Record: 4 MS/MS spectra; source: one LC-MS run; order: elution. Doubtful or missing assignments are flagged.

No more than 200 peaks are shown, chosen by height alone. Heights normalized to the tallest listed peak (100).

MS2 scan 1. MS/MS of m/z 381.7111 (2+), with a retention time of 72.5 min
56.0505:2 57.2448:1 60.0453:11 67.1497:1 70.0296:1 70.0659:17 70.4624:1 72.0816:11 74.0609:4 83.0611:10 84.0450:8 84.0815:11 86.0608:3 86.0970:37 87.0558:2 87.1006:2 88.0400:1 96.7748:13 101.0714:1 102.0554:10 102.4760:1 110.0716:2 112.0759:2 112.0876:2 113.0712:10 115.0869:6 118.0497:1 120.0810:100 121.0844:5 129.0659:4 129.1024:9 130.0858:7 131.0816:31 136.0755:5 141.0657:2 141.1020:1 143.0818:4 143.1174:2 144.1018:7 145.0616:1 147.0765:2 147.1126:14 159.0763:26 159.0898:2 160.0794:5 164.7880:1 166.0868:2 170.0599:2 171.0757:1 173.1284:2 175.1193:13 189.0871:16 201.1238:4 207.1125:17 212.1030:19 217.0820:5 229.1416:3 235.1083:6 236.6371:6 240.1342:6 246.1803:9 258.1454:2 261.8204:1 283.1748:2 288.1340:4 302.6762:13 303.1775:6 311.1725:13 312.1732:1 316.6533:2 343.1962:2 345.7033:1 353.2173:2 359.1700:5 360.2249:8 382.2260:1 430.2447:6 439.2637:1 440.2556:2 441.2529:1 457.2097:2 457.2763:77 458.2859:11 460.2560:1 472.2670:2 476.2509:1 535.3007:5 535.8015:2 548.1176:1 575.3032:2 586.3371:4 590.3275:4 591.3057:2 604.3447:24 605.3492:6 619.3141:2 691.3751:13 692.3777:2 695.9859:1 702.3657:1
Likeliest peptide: ASFPNVK
Estimated confidence: firm
Peak assignments: Imm-S = 60.0453; Imm-P = 70.0659; Imm-V = 72.0816; Imm-K-NH3 = 84.0815; Imm-N = 87.0558; Imm-F = 120.0810; Imm-F isotope = 121.0844; y1-H2O = 129.1024; y1-NH3 = 130.0858; a2 = 131.0816; b2-H2O = 141.0657; y1 = 147.1126; b2 = 159.0763; b2 isotope = 160.0794; internal-SF-CO = 207.1125; internal-PN = 212.1030; y4++ = 229.1416; internal-SF = 235.1083; y2 = 246.1803; b3-H2O = 288.1340; y5++ = 302.6762; y5++ isotope = 303.1775; internal-PNV = 311.1725; internal-PNV isotope = 312.1732; y3-NH3 = 343.1962; internal-FPN = 359.1700; y3 = 360.2249; y4-H2O = 439.2637; y4 = 457.2763; y4 isotope = 458.2859; y5 = 604.3447; y5 isotope = 605.3492; y6 = 691.3751; y6 isotope = 692.3777

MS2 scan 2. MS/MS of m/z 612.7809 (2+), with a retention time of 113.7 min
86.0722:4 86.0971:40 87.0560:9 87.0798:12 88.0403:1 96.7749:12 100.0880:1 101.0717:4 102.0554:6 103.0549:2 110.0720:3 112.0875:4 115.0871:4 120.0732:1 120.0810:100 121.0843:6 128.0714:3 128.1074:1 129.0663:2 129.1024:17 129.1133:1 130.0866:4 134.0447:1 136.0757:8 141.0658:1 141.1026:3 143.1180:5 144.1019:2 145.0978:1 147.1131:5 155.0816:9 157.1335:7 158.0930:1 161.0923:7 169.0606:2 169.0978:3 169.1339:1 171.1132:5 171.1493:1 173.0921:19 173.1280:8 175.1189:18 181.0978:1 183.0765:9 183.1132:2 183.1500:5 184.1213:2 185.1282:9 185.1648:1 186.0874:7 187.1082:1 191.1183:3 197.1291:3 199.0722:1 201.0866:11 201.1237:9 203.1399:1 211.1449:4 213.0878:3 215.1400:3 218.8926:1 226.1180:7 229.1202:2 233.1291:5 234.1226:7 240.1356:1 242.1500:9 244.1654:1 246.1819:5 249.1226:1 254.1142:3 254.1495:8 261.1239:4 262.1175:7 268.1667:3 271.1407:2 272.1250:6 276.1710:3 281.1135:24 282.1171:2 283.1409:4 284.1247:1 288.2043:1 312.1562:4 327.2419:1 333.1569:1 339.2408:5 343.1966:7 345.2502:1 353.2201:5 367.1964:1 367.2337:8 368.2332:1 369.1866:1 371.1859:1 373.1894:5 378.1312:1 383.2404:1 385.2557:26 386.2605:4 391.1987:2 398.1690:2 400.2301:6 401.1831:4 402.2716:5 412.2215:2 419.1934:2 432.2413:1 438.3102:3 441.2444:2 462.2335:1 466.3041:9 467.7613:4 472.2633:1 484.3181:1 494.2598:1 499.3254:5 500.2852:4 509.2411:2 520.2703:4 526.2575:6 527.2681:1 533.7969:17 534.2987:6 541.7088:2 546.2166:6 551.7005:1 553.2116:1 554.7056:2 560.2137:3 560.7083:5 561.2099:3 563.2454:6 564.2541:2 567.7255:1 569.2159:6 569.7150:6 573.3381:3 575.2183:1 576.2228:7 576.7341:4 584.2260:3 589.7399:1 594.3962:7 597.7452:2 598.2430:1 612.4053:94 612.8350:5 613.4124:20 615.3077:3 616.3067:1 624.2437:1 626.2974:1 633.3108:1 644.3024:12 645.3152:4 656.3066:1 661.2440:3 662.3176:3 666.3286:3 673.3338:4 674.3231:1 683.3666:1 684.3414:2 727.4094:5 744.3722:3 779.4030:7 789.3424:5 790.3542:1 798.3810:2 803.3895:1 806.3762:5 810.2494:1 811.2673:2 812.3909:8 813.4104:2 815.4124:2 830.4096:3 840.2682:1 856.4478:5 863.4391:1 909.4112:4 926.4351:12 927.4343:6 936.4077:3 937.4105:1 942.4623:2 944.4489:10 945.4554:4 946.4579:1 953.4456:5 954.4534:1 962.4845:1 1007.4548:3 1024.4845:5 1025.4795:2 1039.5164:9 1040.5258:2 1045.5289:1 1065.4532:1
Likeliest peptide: EAAFKDPANFD
Estimated confidence: firm
Peak assignments: Imm-N = 87.0560; Imm-D = 88.0403; a1 = 102.0554; Imm-F = 120.0810; Imm-F isotope = 121.0843; y1 = 134.0447; a2 = 173.0921; b2-H2O = 183.0765; b2 = 201.0866; b3-H2O = 254.1142; b3 = 272.1250; y2 = 281.1135; y2 isotope = 282.1171; internal-PAN = 283.1409; internal-DPA = 284.1247; internal-ANF = 333.1569; b7-H2O++ = 371.1859; y3-NH3 = 378.1312; a4 = 391.1987; internal-DPAN = 398.1690; b4-H2O = 401.1831; internal-KDPA = 412.2215; b4 = 419.1934; internal-AFKD = 462.2335; y5-NH3 = 546.2166; y5 = 563.2454; y5 isotope = 564.2541; b6-H2O = 644.3024; b6-H2O isotope = 645.3152; y6-NH3 = 661.2440; b6 = 662.3176; y7-NH3 = 789.3424; y7-NH3 isotope = 790.3542; y7 = 806.3762; b8-H2O = 812.3909; b8 = 830.4096; b9-H2O = 926.4351; b9-H2O isotope = 927.4343; y8-NH3 = 936.4077; y8-NH3 isotope = 937.4105; b9 = 944.4489; b9 isotope = 945.4554; b9 2nd isotope = 946.4579; y8 = 953.4456; y8 isotope = 954.4534; y9-NH3 = 1007.4548; y9 = 1024.4845; y9 isotope = 1025.4795

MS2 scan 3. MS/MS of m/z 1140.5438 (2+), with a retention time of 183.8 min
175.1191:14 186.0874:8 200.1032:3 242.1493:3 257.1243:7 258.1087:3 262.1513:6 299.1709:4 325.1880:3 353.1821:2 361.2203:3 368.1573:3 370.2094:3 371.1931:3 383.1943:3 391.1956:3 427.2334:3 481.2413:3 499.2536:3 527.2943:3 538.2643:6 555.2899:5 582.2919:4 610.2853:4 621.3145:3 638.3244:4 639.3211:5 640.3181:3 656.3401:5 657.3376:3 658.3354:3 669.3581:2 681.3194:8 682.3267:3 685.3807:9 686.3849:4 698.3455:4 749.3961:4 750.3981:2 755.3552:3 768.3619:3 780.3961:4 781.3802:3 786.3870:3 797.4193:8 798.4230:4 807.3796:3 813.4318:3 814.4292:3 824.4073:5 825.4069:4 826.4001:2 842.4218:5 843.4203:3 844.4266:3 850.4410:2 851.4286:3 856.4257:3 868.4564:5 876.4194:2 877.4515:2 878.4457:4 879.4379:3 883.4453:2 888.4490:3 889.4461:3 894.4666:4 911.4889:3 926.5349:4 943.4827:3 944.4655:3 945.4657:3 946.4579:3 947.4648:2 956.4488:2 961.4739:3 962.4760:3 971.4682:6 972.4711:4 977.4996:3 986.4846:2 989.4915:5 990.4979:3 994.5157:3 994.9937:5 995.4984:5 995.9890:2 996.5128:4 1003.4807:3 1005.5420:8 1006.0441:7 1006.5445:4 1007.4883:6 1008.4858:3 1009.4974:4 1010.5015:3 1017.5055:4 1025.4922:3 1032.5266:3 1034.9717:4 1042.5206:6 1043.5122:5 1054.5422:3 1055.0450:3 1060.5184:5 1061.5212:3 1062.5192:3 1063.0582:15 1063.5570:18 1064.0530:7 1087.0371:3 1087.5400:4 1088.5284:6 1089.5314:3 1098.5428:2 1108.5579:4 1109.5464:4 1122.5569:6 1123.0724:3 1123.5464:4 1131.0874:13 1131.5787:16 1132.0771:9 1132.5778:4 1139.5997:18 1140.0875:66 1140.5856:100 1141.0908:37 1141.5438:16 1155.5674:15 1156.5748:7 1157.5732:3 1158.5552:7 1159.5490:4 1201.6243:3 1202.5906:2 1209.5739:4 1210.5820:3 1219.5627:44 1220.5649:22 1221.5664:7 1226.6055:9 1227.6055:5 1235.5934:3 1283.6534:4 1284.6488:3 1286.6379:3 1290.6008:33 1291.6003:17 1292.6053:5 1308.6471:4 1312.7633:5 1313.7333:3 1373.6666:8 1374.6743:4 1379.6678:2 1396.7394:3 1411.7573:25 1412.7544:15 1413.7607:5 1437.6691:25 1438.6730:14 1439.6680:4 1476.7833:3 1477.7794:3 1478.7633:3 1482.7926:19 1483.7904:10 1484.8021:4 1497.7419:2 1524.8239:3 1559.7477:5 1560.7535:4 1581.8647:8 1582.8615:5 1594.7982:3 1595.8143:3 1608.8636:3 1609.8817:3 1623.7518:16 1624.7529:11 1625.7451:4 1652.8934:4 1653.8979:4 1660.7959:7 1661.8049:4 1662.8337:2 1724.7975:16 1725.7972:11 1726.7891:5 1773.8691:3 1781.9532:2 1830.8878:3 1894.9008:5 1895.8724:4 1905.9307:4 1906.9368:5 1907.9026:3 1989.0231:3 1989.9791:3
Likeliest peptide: GQAQGLTWFSPDEEQMLVSR with an M+1 precursor
Estimated confidence: firm
Peak assignments: y1 = 175.1191; b2 = 186.0874; b3 = 257.1243; y2 = 262.1513; internal-QGL = 299.1709; y3 = 361.2203; b4-NH3 = 368.1573; internal-AQGL = 370.2094; a6 = 527.2943; b6-NH3 = 538.2643; b6 = 555.2899; b7-H2O = 638.3244; b7-H2O isotope = 639.3211; b7-H2O 2nd isotope = 640.3181; b7 = 656.3401; b7 isotope = 657.3376; a8 = 814.4292; b8-H2O = 824.4073; b8-H2O isotope = 825.4069; b8-H2O 2nd isotope = 826.4001; b8 = 842.4218; b8 isotope = 843.4203; b8 2nd isotope = 844.4266; b9-H2O = 971.4682; b9-H2O isotope = 972.4711; b9 = 989.4915; b9 isotope = 990.4979; y17-NH3++ = 1003.4807; b11-H2O = 1155.5674; b11-H2O isotope = 1156.5748; b11-H2O 2nd isotope = 1157.5732; y11 = 1290.6008; y11 isotope = 1291.6003; y11 2nd isotope = 1292.6053; y12 = 1437.6691; y12 isotope = 1438.6730; y12 2nd isotope = 1439.6680; y13 = 1623.7518; y13 isotope = 1624.7529; y13 2nd isotope = 1625.7451; y14 = 1724.7975; y14 isotope = 1725.7972; y14 2nd isotope = 1726.7891; y16 = 1894.9008

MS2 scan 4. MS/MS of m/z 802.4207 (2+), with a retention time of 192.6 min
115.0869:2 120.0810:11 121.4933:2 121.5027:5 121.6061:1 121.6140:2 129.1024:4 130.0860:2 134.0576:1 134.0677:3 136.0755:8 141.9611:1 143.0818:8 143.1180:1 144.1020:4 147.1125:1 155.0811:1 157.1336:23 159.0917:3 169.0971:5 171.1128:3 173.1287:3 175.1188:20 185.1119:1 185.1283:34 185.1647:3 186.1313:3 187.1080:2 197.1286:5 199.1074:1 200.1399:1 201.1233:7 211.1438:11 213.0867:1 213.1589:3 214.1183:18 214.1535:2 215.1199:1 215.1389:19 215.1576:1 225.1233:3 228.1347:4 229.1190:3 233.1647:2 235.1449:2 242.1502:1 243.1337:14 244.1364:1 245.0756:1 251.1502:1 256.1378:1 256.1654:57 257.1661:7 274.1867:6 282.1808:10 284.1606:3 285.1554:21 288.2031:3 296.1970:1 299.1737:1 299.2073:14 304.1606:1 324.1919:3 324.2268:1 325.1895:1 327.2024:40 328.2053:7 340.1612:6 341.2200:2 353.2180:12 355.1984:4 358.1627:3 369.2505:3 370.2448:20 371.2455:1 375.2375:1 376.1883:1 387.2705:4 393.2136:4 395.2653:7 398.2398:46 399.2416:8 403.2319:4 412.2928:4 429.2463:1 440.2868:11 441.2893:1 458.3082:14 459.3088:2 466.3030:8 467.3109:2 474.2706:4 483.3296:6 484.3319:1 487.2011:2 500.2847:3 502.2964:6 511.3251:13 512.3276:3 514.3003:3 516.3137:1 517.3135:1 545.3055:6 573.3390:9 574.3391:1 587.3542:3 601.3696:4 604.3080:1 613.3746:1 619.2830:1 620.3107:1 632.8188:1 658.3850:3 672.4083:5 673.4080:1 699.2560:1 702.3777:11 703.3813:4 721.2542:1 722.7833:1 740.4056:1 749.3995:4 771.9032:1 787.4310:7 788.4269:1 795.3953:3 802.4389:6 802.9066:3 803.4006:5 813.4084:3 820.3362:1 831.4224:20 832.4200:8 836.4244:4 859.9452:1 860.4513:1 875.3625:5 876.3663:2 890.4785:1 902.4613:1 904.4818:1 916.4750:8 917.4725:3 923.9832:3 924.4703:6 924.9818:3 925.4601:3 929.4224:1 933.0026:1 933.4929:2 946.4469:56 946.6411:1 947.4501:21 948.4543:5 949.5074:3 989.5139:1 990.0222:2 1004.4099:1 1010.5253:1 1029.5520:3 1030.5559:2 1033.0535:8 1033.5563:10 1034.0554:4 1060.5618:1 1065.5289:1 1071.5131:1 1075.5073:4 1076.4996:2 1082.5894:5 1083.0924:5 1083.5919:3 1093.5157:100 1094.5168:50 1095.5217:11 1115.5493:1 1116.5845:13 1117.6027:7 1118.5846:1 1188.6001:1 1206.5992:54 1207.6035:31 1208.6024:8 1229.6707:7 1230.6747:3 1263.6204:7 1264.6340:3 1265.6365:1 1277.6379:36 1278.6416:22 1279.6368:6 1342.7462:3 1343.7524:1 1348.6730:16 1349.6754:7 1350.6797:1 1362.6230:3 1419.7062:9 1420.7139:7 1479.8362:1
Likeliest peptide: not identified

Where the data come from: Proteolysis: trypsin. The measurements used Q Exactive as the mass spectrometer and HCD for fragmentation.